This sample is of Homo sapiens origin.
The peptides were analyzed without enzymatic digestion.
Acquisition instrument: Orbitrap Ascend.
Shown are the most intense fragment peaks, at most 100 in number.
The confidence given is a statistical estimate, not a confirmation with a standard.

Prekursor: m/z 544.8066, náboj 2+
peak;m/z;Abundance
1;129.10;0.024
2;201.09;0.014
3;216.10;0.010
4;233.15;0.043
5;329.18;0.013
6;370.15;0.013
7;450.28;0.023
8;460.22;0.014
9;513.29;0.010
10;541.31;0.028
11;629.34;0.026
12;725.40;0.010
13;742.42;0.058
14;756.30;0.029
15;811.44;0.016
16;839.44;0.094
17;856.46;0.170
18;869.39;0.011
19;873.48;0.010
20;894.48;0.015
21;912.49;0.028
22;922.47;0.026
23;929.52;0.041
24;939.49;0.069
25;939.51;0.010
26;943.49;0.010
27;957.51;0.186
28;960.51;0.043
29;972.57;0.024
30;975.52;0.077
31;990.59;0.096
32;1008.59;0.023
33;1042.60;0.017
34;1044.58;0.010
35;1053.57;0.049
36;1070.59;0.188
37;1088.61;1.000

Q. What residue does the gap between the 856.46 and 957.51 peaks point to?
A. With a residue mass of 101.05, threonine (T) matches the gap of 101.05.

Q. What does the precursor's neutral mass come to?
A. 1087.599 Da, found by subtracting 1.00728 from the m/z and multiplying the difference by 2.

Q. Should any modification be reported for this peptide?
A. Nope.

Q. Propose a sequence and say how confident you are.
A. KSRQELNTI
Reliability: very high
Competing matches: n/a

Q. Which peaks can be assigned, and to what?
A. {"233.15": "y2 +TI", "873.48": "y7", "960.51": "y8 +S", "629.34": "b5", "742.42": "b6 +L", "856.46": "b7 +N", "957.51": "b8 +T", "329.18": "y3-H2O", "725.40": "b6-NH3", "839.44": "b7-NH3", "939.51": "b8-H2O", "929.52": "a8", "1088.61": "parent"}